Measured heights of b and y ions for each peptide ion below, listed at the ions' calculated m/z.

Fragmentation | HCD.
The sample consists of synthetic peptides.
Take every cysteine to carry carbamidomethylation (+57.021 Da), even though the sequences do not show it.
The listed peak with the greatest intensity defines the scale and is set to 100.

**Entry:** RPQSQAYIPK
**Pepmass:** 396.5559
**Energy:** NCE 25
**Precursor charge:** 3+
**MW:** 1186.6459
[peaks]
147.113 <7> = y1
191.614 <10> = b3^2
235.130 <2> = b4^2
244.166 <100> = y2
254.161 <69> = b2
260.660 <3> = y4^2
296.179 <2> = y5^2
299.159 <5> = b5^2
334.677 <6> = b6^2
357.250 <18> = y3
382.220 <27> = b3
416.209 <1> = b7^2
469.252 <13> = b4
520.313 <21> = y4
591.350 <34> = y5
597.310 <20> = b5
668.347 <10> = b6
719.409 <3> = y6
806.441 <2> = y7
831.411 <4> = b7

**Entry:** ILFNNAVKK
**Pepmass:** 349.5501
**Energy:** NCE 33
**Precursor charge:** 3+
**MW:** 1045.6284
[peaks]
147.113 <45> = y1
227.175 <24> = b2
275.208 <100> = y2
337.203 <6> = y6^2
374.276 <46> = y3
410.737 <13> = y7^2
445.313 <37> = y4
559.356 <40> = y5
673.399 <88> = y6
820.468 <42> = y7

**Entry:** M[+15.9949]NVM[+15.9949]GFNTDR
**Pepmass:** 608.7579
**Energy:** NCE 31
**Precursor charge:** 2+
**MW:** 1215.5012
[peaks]
175.119 <26> = y1
262.086 <58> = b2
290.146 <6> = y2
361.154 <57> = b3
391.194 <11> = y3
428.685 <5> = y7^2
478.219 <8> = y8^2
505.237 <27> = y4
508.189 <8> = b4
535.240 <1> = y9^2
652.305 <16> = y5
709.326 <100> = y6
712.279 <1> = b6
856.362 <88> = y7
955.430 <32> = y8
1069.473 <9> = y9

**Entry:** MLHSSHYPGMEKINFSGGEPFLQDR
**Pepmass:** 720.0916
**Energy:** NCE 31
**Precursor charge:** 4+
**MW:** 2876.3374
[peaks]
175.119 <26> = y1
245.132 <14> = b2
290.146 <5> = y2
347.160 <14> = b6^2
382.191 <14> = b3
388.208 <66> = y6^2
418.204 <21> = y3
428.692 <11> = b7^2
469.223 <8> = b4
505.729 <5> = b9^2
531.289 <38> = y4
556.255 <4> = b5
620.624 <3> = b16^3
626.801 <2> = y11^2
635.771 <2> = b11^2
678.357 <35> = y5
693.314 <27> = b6
701.652 <3> = b19^3
775.410 <100> = y6
804.412 <4> = y14^2
813.382 <5> = b14^2
856.377 <28> = b7
878.412 <6> = y23^3
886.916 <3> = b15^2
904.452 <6> = y7
930.432 <5> = b16^2
934.454 <5> = y16^2
961.474 <8> = y8
987.453 <7> = b18^2
1011.491 <19> = y18^2
1018.495 <20> = y9
1051.975 <7> = b19^2
1105.527 <16> = y10
1141.492 <3> = b10
1248.584 <7> = y22^2
1252.596 <6> = y11
1270.534 <4> = b11
1366.639 <11> = y12
1479.723 <4> = y13
1511.713 <3> = b13

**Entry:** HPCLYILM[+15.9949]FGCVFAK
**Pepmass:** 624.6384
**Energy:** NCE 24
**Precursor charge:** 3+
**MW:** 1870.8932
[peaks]
147.113 <8> = y1
218.150 <6> = y2
235.119 <2> = b2
336.152 <9> = b5^2
365.218 <11> = y3
392.694 <14> = b6^2
414.707 <11> = y7^2
449.236 <28> = b7^2
464.287 <3> = y4
488.225 <29> = y8^2
508.234 <12> = b4
522.754 <21> = b8^2
544.767 <26> = y9^2
596.288 <6> = b9^2
601.309 <2> = y10^2
671.297 <37> = b5
681.339 <53> = y6
784.381 <93> = b6
828.407 <100> = y7
897.465 <46> = b7
975.443 <58> = y8
1044.500 <18> = b8
1088.527 <16> = y9

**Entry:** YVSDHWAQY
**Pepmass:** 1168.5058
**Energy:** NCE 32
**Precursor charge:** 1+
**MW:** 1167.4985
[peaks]
263.139 <8> = b2
310.140 <6> = y2
465.198 <5> = b4
567.256 <3> = y4
602.257 <100> = b5
704.315 <16> = y5
788.336 <79> = b6
819.342 <4> = y6
859.373 <69> = b7
906.374 <9> = y7
987.432 <27> = b8
1005.442 <5> = y8

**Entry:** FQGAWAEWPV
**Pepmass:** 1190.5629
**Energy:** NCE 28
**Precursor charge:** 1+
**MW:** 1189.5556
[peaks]
215.139 <25> = y2
276.134 <12> = b2
333.156 <13> = b3
401.218 <22> = y3
404.193 <24> = b4
590.272 <25> = b5
661.309 <28> = b6
790.352 <87> = b7
976.431 <100> = b8
1073.484 <9> = b9

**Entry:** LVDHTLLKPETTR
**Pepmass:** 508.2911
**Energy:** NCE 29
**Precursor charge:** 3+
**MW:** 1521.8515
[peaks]
175.119 <2> = y1
213.160 <12> = b2
302.158 <88> = y5^2
328.187 <2> = b3
366.206 <10> = y6^2
377.214 <10> = y3
465.246 <5> = b4
479.290 <5> = y8^2
506.257 <12> = y4
529.814 <20> = y9^2
566.293 <10> = b5
598.343 <25> = y10^2
603.310 <100> = y5
655.857 <95> = y11^2
679.377 <22> = b6
705.391 <30> = y12^2
731.405 <10> = y6
792.461 <25> = b7
844.489 <8> = y7
920.556 <5> = b8
957.573 <5> = y8
1058.620 <5> = y9

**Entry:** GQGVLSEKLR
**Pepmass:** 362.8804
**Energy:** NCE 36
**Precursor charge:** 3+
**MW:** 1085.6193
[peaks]
175.119 <42> = y1
186.087 <10> = b2
288.203 <25> = y2
316.690 <21> = y5^2
373.232 <12> = y6^2
416.298 <39> = y3
545.341 <27> = y4
632.373 <100> = y5
745.457 <47> = y6

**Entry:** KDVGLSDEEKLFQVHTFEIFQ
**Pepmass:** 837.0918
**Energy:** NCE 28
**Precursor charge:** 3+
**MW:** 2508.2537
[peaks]
147.076 <93> = y1
244.129 <6> = b2
294.145 <100> = y2
343.198 <5> = b3
400.219 <1> = b4
407.229 <4> = y3
513.303 <7> = b5
536.271 <1> = y4
551.275 <1> = b10^2
600.335 <2> = b6
607.817 <6> = b11^2
681.351 <4> = b12^2
715.362 <6> = b7
745.380 <2> = b13^2
794.914 <3> = b14^2
844.405 <4> = b8
863.444 <11> = b15^2
913.968 <8> = b16^2
921.446 <3> = y7
973.447 <6> = b9
987.502 <11> = b17^2
998.986 <1> = y16^2
1020.515 <1> = y8
1052.023 <57> = b18^2
1084.039 <2> = y18^2
1101.542 <3> = b10
1108.565 <59> = b19^2
1133.573 <3> = y19^2
1182.099 <27> = b20^2
1191.087 <2> = y20^2
1214.626 <2> = b11
1295.642 <2> = y10

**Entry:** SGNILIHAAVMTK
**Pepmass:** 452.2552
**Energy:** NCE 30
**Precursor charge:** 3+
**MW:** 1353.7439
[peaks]
145.061 <50> = b2
147.113 <38> = y1
248.160 <26> = y2
259.104 <28> = b3
372.188 <8> = b4
379.201 <100> = y3
435.747 <32> = y8^2
478.269 <9> = y4
492.289 <36> = y9^2
548.831 <14> = y10^2
549.307 <28> = y5
605.852 <7> = y11^2
620.344 <49> = y6
634.363 <15> = y12^2
757.403 <64> = y7
806.452 <4> = b8
870.487 <39> = y8
983.571 <18> = y9

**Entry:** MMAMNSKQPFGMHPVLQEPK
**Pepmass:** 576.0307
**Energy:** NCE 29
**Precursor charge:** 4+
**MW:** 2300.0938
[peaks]
147.113 <14> = y1
187.108 <12> = y3^2
244.166 <52> = y2
263.088 <27> = b2
334.125 <14> = b3
405.740 <26> = y7^2
460.576 <6> = y12^3
474.269 <11> = y8^2
501.267 <5> = y4
539.789 <6> = y9^2
545.961 <2> = y14^3
568.300 <10> = y10^2
574.971 <4> = y15^3
612.986 <19> = y16^3
614.351 <12> = y5
641.834 <11> = y11^2
656.666 <25> = y17^3
680.345 <100> = y18^3
690.361 <75> = y12^2
713.419 <6> = y6
719.003 <8> = b19^3
724.025 <63> = y19^3
754.390 <7> = y13^2
810.472 <69> = y7
818.437 <10> = y14^2
861.953 <10> = y15^2
918.975 <12> = y16^2
922.394 <2> = b8
947.531 <8> = y8
964.954 <6> = b17^2
984.495 <4> = y17^2
1135.593 <2> = y10
1223.537 <5> = b11
1379.714 <5> = y12